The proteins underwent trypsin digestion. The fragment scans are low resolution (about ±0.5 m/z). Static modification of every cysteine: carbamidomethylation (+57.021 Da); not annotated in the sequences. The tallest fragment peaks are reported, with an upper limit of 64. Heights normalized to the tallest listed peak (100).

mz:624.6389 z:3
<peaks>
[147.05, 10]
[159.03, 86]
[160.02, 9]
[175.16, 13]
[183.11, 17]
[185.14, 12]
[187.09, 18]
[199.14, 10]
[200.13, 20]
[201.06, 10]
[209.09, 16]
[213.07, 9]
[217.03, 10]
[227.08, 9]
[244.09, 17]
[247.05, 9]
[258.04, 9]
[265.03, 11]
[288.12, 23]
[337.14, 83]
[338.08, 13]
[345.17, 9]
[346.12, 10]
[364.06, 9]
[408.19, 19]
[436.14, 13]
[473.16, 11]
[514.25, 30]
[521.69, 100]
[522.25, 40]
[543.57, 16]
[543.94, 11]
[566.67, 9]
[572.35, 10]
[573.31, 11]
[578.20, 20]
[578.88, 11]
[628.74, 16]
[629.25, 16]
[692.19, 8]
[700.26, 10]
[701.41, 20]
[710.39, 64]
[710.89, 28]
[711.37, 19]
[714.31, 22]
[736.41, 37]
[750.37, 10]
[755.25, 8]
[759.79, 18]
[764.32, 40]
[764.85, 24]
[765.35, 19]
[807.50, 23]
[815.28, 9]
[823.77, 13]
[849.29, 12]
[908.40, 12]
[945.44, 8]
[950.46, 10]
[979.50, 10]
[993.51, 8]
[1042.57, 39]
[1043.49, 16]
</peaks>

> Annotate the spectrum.
y(1) at 175.16; y(2) at 288.12; b(3) at 345.17; b(5) at 473.16; y(4) at 514.25; y(12)++ at 700.26; y(6) at 714.31; y(14)++ at 764.32; b(16)++ at 849.29; y(8) at 908.40; y(9) at 979.50

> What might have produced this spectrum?
1) TGWGAQEYAGHTVPELR, probability 99%

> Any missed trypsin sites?
None present.